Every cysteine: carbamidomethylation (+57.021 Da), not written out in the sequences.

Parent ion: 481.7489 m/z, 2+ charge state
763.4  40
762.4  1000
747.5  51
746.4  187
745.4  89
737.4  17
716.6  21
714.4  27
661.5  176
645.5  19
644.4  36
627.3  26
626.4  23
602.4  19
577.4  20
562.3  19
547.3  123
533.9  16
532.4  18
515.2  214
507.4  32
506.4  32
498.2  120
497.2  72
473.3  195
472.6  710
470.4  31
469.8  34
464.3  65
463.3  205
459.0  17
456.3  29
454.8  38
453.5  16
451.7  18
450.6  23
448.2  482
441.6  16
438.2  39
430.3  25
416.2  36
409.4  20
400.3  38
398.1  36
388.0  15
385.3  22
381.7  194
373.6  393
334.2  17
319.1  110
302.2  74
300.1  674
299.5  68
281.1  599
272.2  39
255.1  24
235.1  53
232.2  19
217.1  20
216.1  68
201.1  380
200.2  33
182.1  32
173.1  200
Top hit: SITNVESGR
Reliability: 0.99
PTMs: none
Error: +0.4 ppm
Share of listed intensity explained: 54%
Bond coverage: 6 of 8
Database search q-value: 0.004
Protein match: Glycine--tRNA ligase beta subunit (glyS, P54381)
Location: 175-183
Protein's organism: Bacillus subtilis
Measured neutral mass: 961.483 Da
Peak identities:
a2	173.1
b2	201.1
y2	232.2
y3	319.1
y7++	381.7
b4-H2O	398.1
b4	416.2
y4-H2O	430.3
y4	448.2
precursor-H2O++	472.6
b5-H2O	497.2
b5-NH3	498.2
b5	515.2
y5	547.3
b6-H2O	626.4
b6-NH3	627.3
y6	661.5
y7-NH3	745.4
y7	762.4
y7 M+1	763.4

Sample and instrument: Sample species: Bacillus subtilis subsp. subtilis str. 168. The sample: strain: 168 trp+; material: cells; extract: trypsin digest; method: LTQ Orbitrap Elite, CID. The digest was prepared with trypsin. The experiment used CID for fragmentation. Fragments were measured at unit resolution, so match them within 0.5 m/z.